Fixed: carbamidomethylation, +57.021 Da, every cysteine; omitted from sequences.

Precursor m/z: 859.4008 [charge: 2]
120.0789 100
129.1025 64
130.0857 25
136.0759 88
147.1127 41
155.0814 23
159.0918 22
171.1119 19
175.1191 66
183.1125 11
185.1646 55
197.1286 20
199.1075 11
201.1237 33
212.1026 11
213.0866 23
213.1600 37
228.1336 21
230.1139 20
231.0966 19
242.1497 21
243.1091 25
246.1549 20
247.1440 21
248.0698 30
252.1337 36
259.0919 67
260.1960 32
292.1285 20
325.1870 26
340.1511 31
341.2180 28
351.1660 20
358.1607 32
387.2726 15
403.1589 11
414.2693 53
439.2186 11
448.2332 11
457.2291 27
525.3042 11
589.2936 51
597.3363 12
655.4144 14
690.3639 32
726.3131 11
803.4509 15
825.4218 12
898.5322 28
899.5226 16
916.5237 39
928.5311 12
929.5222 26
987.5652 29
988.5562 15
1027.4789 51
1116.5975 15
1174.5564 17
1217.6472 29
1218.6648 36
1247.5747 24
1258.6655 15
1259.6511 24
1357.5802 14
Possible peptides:
- MGLNQFSDMSFAELK (90%)
Chemical formula: C75H116N18O24S2; Mass error: +1.1 ppm; Bonds covered: 5 of 14; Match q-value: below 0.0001; Measured neutral mass: 1716.787 Da
Peaks accounted for:
F immonium	120.0789
y1-H2O	129.1025
y1-NH3	130.0857
y1	147.1127
y2	260.1960
y7	825.4218
y9	1027.4789
y10	1174.5564
Likely interfering peptide: EPAAETEALLGMDLVR, 2+, precursor 857.94. Ions: y1 175.1191, y3 387.2726, y6 690.3639, y7 803.4509, y9 987.5652

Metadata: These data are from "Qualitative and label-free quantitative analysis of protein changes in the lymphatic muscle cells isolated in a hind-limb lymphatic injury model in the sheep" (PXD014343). Sample: Ovis aries. Sample conditions: material: primary lymphatic muscle cells (cultured); medium: DMEM high glucose with 10% fetal bovine serum; pooling: cells pooled from three sheep by leg of origin. The proteins were cleaved with trypsin. Instrument | Q Exactive.